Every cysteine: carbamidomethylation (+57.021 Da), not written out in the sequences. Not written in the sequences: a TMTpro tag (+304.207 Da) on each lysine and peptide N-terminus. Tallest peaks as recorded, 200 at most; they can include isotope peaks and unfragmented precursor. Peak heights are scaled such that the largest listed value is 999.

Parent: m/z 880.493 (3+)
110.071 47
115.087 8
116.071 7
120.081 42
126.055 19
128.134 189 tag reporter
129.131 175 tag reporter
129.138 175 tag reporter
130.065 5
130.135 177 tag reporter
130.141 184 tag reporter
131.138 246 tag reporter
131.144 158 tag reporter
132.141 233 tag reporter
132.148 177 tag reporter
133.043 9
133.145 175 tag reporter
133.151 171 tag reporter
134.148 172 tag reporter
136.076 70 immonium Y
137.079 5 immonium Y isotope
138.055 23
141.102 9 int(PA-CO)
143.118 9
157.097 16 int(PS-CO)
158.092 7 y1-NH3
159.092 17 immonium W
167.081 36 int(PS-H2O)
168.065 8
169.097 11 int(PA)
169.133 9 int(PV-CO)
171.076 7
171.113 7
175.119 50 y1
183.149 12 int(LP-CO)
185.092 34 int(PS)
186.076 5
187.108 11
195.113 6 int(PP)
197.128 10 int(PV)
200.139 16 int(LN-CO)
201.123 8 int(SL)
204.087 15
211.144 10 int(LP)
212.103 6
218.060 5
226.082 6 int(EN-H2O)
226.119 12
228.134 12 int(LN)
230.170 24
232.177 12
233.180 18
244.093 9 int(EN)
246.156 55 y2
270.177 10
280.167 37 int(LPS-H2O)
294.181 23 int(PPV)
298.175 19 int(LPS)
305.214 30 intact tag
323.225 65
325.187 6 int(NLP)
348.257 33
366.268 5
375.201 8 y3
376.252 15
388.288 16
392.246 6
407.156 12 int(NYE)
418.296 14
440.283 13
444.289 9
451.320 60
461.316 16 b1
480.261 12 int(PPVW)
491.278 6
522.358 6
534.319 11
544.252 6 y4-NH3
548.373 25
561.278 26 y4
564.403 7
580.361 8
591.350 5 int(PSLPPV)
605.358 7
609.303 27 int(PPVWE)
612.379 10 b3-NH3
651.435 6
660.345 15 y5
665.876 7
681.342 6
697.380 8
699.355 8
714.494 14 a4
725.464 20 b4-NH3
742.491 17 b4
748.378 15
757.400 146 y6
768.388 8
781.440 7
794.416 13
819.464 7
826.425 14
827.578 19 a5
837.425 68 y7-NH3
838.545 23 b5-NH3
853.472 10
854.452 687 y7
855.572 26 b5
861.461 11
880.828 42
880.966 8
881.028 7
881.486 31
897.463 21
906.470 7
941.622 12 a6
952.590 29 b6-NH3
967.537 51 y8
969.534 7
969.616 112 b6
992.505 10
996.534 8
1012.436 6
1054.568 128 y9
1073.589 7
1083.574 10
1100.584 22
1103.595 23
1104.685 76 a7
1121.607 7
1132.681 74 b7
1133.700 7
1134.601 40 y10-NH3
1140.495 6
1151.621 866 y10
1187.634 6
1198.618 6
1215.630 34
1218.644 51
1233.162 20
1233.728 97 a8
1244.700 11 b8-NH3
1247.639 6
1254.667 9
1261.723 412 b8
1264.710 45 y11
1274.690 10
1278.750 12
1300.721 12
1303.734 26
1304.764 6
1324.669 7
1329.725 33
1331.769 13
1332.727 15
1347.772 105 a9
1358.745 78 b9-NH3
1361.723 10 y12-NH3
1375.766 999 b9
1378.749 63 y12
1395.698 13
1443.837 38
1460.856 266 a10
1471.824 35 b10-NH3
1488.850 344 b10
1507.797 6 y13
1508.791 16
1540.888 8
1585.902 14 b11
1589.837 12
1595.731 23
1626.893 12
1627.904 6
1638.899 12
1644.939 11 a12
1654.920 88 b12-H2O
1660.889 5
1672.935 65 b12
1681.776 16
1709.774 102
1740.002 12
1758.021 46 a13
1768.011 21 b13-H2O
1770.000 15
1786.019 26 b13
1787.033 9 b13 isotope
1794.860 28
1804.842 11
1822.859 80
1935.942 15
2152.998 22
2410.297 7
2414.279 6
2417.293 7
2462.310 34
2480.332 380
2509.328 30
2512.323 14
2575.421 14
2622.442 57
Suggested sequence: RPALLNYENLPSLPPVWEAR (high, 99%)
Calculated mass: 2638.4556 Da | Source protein: Fibroblast growth factor receptor substrate 2 (Frs2, A0A8I6A9E6)

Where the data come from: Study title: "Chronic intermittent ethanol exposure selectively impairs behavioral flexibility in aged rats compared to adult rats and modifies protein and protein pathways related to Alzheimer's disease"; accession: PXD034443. Species sampled: Rattus norvegicus. Recorded for this sample: material: hippocampus; time: aged (70 weeks old at start); tmt mix: ethanol gavage and water gavage rats; fraction: 12. The digestion used trypsin. The instrument was Q Exactive HF.